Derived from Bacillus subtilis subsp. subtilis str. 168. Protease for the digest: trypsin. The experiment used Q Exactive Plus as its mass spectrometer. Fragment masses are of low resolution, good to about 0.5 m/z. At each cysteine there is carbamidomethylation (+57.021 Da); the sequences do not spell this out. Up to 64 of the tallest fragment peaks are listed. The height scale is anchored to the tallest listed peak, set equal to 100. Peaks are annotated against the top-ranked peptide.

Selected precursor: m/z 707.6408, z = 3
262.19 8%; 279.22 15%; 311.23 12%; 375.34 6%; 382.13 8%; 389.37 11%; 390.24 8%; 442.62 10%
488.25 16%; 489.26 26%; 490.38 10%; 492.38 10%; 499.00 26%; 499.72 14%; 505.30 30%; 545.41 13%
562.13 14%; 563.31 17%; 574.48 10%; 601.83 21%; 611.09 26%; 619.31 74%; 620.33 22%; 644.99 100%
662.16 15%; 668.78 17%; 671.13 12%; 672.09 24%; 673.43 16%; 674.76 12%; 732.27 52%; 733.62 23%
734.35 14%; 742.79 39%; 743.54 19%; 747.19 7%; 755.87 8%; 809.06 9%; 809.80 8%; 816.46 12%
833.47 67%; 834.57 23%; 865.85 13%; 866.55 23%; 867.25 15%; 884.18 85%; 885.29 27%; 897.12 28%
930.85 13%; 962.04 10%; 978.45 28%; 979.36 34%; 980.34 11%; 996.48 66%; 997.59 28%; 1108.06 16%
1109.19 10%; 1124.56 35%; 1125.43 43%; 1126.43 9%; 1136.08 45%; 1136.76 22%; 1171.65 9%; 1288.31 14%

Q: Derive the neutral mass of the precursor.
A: The expression (m/z − 1.00728) × 3 evaluates to 2119.901 Da.

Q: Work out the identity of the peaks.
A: 262.19 y2, 505.30 y4, 619.31 y5, 732.27 y6, 833.47 y7, 996.48 y8, 1124.56 y9, 755.87 y13++, 311.23 b2, 382.13 b3, 884.18 b8, 1125.43 b10, 644.99 b11++, 809.06 b14++, 865.85 b15++, 930.85 b16++, 488.25 y4-NH3, 816.46 y7-NH3, 867.25 b8-NH3, 742.79 b13-H2O++, 499.00 y8++ or b9++, 611.09 b5 or y10-NH3++, 978.45 y8-H2O or y17-H2O++, 620.33 y5 13C, 834.57 y7 13C, 885.29 b8 13C, 997.59 y8 13C, 1126.43 b10 13C

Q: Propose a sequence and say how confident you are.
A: M[+15.9949]YANDSGELQYTLNNEDK
ID confidence: very strong, 99%
Could also be: none

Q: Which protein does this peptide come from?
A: Methyl-accepting chemotaxis protein McpB (mcpB, P39215), residues 233 to 250.

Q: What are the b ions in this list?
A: b2, b3, b8, b10, b11, b14, b15 and b16.

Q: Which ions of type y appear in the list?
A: y2, y4, y5, y6, y7, y8, y9 and y13.

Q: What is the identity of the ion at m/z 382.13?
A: m/z 382.13 corresponds to b3, i.e. the first 3 residues (MYA), charge 1+.